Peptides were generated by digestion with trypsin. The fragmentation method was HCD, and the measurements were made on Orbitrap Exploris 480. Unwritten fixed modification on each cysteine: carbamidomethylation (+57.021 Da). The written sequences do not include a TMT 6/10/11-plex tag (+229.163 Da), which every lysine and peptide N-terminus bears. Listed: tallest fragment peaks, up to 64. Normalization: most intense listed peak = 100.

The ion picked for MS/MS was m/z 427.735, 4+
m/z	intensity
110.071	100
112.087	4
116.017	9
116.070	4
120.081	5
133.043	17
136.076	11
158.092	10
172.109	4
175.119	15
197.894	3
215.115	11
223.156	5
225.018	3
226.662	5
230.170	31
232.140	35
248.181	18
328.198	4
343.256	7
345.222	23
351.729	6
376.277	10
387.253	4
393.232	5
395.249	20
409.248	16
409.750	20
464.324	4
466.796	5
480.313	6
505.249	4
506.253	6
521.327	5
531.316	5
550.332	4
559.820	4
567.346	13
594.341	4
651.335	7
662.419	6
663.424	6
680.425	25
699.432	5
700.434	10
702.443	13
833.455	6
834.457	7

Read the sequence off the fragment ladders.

Neutral precursor mass: 1706.911 Da, from m/z 427.735 at charge 4+.

Start at 19.018 (water plus a proton) and follow the y series from the C-terminus:
y1 175.119: +156.101 = R
y2 232.140: +57.021 = G
y3 345.222: +113.082 = L/I
y4 505.249: +160.027 = C(+57.02)
Mass difference, last y ion to MH+: 1202.67 = an unread stretch

From the N-terminus, the b series, with one proton (1.007) as its origin:
b1 343.256: +342.249 = L/I with the terminal +229.16
b2 480.313: +137.057 = H
b3 567.346: +87.033 = S
b4 680.425: +113.079 = L/I

Between the cleavages of b 680.425 and y 505.249, by the precursor mass: 523.25 = an unread stretch

Reading, N- to C-terminus: LHSL[523.25 Da]CLGR (unresolved stretches are given as masses). Any L could be I.

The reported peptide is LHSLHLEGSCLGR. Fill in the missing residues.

523.25: HLEGS, 523.239 by calculation
The peptide's calculated mass is 1706.909 Da.

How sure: high
Explained peaks:
- 175.119: y(1)
- 232.140: y(2)
- 345.222: y(3)
- 505.249: y(4)
- 343.256: b(1)
- 480.313: b(2)
- 567.346: b(3)
- 680.425: b(4)
- 409.248: b(5)++
- 158.092: y(1)-NH3
- 215.115: y(2)-NH3
- 328.198: y(3)-NH3
- 662.419: b(4)-H2O
- 110.071: imm H
- 112.087: imm R-NH3
- 133.043: imm C(cam)
- 230.170: tag ion